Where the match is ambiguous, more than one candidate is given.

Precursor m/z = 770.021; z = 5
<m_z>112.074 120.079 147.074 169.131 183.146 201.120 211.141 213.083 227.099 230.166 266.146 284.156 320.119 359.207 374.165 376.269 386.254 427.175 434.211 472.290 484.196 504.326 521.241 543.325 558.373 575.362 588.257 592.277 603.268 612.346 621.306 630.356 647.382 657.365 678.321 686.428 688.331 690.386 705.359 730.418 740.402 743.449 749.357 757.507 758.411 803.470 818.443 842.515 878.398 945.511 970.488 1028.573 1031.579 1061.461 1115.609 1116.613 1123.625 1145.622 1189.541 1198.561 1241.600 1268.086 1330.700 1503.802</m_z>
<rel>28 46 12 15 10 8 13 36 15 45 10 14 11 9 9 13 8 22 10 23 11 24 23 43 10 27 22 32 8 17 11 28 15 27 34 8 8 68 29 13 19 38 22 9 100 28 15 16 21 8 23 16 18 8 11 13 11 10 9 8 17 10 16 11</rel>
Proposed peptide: (tmt)-ELASQPDVDGFLVGGASLK(tmt)PEFVDIIN(deam)AK(tmt)Q
Est. probability: 0.99
Theoretical neutral mass: 3845.1071 Da
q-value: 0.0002
Protein's organism: Mus musculus
Precursor neutral mass: 3845.069 Da
Assigned peaks:
120.079  Imm-F
147.074  y1+
201.120  int SL
213.083  int PD
227.099  int PE
230.166  whole tag
320.119  int DGF
359.207  b1+
374.165  int PEF
427.175  int PDVD
472.290  b2+
484.196  int PDVDG
504.326  y2+
543.325  b3+
558.373  int SLK(tmt)
575.362  y3+
588.257  int PEFVD
612.346  b4-H2O+
630.356  b4+
690.386  y4+
730.418  y16+++
740.402  b5-H2O+
758.411  b5+
803.470  y5+
970.488  b7+
1031.579  y7+
1123.625  y17++
1241.600  b10+
1503.802  y11+

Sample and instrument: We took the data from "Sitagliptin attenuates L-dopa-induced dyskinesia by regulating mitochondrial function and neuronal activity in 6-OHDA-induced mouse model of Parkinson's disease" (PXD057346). The sample analysed here came from Mus musculus. Recorded for this sample: run type: fraction series; material: striatum; mixed conditions: vehicle + L-dopa and sitagliptin + L-dopa; fraction: fraction 05. Digestion enzyme: trypsin. Spectra were acquired by HCD fragmentation; the instrument was Orbitrap Exploris 240.